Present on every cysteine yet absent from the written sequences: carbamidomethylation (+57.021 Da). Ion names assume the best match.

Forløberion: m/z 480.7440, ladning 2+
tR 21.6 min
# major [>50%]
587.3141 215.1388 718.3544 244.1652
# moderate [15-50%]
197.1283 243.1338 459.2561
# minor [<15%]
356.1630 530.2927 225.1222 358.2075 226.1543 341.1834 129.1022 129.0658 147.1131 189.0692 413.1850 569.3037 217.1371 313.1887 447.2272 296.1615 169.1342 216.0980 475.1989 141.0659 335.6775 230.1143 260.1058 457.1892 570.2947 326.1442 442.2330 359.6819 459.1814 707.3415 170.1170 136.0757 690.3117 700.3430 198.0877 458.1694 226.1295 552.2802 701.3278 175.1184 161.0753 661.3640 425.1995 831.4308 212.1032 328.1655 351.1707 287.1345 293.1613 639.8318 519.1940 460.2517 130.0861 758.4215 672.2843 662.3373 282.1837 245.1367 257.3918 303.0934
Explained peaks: y1 +K = 147.1131, y2 +P = 244.1652, y3 +N = 358.2075, y4 +T = 459.2561, y5 +A = 530.2927, y6 +G = 587.3141, y7 +M = 718.3544, y7++ = 359.6819, y8 +I = 831.4308, b2 +EI = 243.1338, y1-H2O = 129.1022, y1-NH3 = 130.0861, y2-H2O = 226.1543, y3-NH3 = 341.1834, y4-NH3 = 442.2330, y6-H2O = 569.3037, y7-H2O = 700.3430, y7-NH3 = 701.3278, y7-NH3++ = 351.1707, b2-H2O = 225.1222, b3-H2O = 356.1630, b4-H2O = 413.1850, a2 = 215.1388, int. GA = 129.0658, int. MG-CO = 161.0753, int. MG = 189.0692, int. TN-H2O = 198.0877, int. NP = 212.1032, int. TN = 216.0980, int. GAT = 230.1143, int. MGA = 260.1058, int. ATN = 287.1345
Best candidate: EIMGATNPK (firm, 99%)
Chemical formula: C40H69N11O14S
Theoretical neutral mass: 959.4746 Da
Share of listed intensity explained: 80%
Backbone bonds with an ion: 8 of 8
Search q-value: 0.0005
Taxon: Legionella pneumophila
Observed mass: 959.473 Da
Order not fixed by the main ion series: none

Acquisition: Species in the dataset: Legionella pneumophila subsp. pneumophila and Legionella pneumophila subsp. pneumophila str. Philadelphia 1. The sample: strain: Philadelphia 1 (ATCC 33152); extract: StrepXT affinity purification, SDS-PAGE gel band. Peptides were generated by digestion with trypsin. Analysis was carried out on Orbitrap Exploris 240.